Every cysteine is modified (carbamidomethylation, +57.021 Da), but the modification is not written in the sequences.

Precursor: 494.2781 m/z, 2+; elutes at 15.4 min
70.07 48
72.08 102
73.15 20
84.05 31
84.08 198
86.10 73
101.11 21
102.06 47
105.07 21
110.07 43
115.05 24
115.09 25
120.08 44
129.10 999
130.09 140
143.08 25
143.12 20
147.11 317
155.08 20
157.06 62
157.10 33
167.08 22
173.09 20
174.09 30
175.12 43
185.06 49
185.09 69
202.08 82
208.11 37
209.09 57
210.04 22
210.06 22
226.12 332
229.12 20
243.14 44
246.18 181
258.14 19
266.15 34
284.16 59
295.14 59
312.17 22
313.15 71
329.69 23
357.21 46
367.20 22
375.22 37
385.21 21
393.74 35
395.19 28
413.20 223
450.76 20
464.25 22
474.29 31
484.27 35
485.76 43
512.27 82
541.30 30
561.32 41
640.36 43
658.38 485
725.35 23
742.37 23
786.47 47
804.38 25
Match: SNKPSVEVK
Chance of being right: 0.99
Modified residues: none; Theoretical neutral mass: 986.5397 Da; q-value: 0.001; From protein: Heat shock 70 kDa protein C (hsp-3, P27420); Protein positions: 129-137; Protein's organism: Caenorhabditis elegans; Neutral mass: 986.542 Da
Annotation: {"y1": 147.11, "y2": 246.18, "y3": 375.22, "y4": 474.29, "y5": 561.32, "y6": 658.38, "y6²⁺": 329.69, "y7": 786.47, "y7²⁺": 393.74, "y8²⁺": 450.76, "b2": 202.08, "b7": 742.37, "y1-H2O": 129.10, "y1-NH3": 130.09, "y3-H2O": 357.21, "y6-H2O": 640.36, "b2-NH3": 185.06, "b3-H2O": 312.17, "b3-NH3": 313.15, "b7-NH3": 725.35, "a2": 174.09, "precursor-NH3²⁺": 485.76, "internal PSV-H2O": 266.15, "internal PSV": 284.16, "internal PSVE": 413.20, "internal PSVEV": 512.27, "imm(P)": 70.07, "imm(V)": 72.08, "imm(E-H2O)": 84.05, "imm(K-NH3)": 84.08, "imm(K)": 101.11, "imm(E)": 102.06}

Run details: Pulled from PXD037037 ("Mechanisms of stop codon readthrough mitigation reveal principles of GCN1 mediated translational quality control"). Species listed for the study: Caenorhabditis elegans and Homo sapiens. Proteins were cut into peptides with trypsin. Spectra were recorded on Q Exactive HF using HCD fragmentation.